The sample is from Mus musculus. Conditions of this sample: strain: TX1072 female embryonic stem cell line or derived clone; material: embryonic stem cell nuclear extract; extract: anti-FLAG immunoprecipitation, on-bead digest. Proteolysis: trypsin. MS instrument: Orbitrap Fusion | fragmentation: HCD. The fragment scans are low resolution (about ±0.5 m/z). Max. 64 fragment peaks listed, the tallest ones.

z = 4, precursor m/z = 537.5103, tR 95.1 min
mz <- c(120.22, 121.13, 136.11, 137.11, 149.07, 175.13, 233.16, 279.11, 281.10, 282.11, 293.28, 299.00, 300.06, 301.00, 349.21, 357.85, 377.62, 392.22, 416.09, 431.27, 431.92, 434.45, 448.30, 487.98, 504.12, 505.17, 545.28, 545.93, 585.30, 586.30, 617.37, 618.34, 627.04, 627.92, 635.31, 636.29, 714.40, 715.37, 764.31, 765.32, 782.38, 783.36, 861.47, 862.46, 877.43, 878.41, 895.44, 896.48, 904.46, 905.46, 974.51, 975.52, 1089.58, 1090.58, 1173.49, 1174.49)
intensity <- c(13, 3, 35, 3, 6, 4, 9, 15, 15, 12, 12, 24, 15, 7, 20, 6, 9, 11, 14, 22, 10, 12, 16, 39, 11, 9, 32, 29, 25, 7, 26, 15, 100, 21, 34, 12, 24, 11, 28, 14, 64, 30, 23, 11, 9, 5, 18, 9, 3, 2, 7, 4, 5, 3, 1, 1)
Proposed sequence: ESRFDFIYDLFEHVSSR
Reliability: 99%
Next best: none found
Modified residues: none; Formula: C98H139N25O30; Calculated monoisotopic mass: 2146.0120 Da; Matched intensity: 70%; Bonds covered: 11 of 16; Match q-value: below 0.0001; Source protein: Unconventional myosin-X (Myo10, F8VQB6); Protein positions: 578-594; Protein's organism: Mus musculus
Explained peaks: 120.22 is imm. F; 136.11 is imm. Y; 175.13 is y1; 293.28 is y5²⁺; 349.21 is y3; 431.27 is y4-NH3 or y7²⁺; 448.30 is y4; 487.98 is y8²⁺; 545.28 is y9²⁺; 585.30 is y5; 586.30 is y5 M+1; 617.37 is b5-H2O; 627.04 is y10²⁺; 635.31 is b5; 636.29 is b5 M+1; 714.40 is y6; 715.37 is y6 M+1; 764.31 is b6-H2O; 782.38 is b6; 783.36 is b6 M+1; 861.47 is y7; 862.46 is y7 M+1; 877.43 is b7-H2O; 895.44 is b7; 896.48 is b7 M+1; 974.51 is y8; 975.52 is y8 M+1; 1089.58 is y9; 1090.58 is y9 M+1; 1173.49 is b9